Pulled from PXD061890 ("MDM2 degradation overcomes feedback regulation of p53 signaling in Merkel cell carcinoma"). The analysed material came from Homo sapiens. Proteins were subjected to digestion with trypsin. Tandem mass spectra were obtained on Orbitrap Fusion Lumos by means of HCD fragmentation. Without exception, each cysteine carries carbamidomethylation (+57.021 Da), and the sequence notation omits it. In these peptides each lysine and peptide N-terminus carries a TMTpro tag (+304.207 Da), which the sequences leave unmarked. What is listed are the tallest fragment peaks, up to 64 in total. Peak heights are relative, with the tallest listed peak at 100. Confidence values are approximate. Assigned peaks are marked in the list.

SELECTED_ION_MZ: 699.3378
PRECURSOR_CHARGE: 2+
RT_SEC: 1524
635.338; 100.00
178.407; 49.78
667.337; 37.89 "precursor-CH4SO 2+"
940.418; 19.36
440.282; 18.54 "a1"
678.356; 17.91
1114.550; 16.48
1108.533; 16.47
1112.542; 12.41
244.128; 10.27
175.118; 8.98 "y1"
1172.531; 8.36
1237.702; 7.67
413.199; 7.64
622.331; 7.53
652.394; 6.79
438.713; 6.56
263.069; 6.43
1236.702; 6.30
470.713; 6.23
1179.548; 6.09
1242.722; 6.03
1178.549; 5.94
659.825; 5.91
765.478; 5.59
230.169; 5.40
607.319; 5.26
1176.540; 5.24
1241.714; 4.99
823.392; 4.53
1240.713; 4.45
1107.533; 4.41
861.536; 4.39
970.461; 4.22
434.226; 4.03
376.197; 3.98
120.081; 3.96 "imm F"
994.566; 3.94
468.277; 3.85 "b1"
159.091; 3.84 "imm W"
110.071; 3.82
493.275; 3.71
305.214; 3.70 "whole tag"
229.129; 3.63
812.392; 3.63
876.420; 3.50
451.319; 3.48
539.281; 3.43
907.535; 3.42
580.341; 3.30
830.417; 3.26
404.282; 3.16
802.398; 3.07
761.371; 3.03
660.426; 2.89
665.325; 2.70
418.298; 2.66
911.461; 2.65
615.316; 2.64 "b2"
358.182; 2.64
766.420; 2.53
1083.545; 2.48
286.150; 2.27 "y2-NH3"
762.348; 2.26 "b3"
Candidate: YM[Oxidation]M[Oxidation]WFQR, strong
Formula: C58[13C]7H93N13[15N]2O15S2
Monoisotopic mass: 1396.6593 Da
Mass error: +1.3 ppm
Backbone bonds with an ion: 4 of 6
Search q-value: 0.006
Source protein: CCR4-NOT transcription complex subunit 3 (CNOT3, O75175)
Protein positions: 702-708
Species: Homo sapiens
Precursor neutral mass: 1396.661 Da